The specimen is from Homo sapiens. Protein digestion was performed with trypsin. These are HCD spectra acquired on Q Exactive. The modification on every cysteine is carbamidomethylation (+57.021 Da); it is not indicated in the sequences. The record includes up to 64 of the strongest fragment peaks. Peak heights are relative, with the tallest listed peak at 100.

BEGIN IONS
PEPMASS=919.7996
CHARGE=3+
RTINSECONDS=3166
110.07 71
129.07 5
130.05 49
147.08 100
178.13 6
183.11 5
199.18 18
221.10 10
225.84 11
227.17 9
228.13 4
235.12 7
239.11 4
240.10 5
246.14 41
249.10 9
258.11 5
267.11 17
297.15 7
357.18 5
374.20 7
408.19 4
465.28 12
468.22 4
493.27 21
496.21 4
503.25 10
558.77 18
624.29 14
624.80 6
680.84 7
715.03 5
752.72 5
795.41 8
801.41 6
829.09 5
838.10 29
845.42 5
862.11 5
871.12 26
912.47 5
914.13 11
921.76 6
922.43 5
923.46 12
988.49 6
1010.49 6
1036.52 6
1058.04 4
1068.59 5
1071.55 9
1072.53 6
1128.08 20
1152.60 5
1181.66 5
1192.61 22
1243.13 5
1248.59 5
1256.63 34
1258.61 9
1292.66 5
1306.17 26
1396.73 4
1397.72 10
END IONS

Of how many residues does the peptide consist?
24 residues in total.

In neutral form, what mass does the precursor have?
Taking the proton mass 1.00728 off the m/z and then multiplying by 3 gives 2756.377 Da.

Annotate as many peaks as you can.
147.08 y1
110.07 Imm-H
130.05 y1-NH3
246.14 y2
1256.63 b22 2+
1306.17 b23 2+
1192.61 b21 2+
493.27 b4
1128.08 b20 2+
199.18 a2
558.77 b10 2+
267.11 internal EH
624.29 b11 2+
923.46 b16 2+
465.28 a4
914.13 parent-NH3 3+
1397.72 y12
503.25 y4
249.10 internal EH-H2O
1071.55 b19 2+
227.17 b2
235.12 internal HP
680.84 b12 2+
374.20 y3
297.15 internal PQA
988.49 b9
1068.59 y9
258.11 internal EQ
357.18 y3-NH3
912.47 y8
129.07 y1-H2O
845.42 b15 2+
240.10 internal EQ-H2O
1181.66 y10
239.11 internal EH-CO
496.21 internal PSSSH
228.13 y2-H2O

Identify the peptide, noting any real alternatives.
#1 LIEHPSSSHQMLSEIRPQAIEQVQ 0.99

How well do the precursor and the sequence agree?
The calculated m/z is 919.8045, so the error is -5.3 ppm.

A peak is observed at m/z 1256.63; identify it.
Ion b22 2+ is the peak at m/z 1256.63: the first 22 residues (LIEHPSSSHQMLSEIRPQAIEQ), charge 2+.

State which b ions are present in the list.
b2, b4, b9, b10, b11, b12, b15, b16, b19, b20, b21, b22 and b23.

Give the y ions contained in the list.
y1, y2, y3, y4, y8, y9, y10 and y12.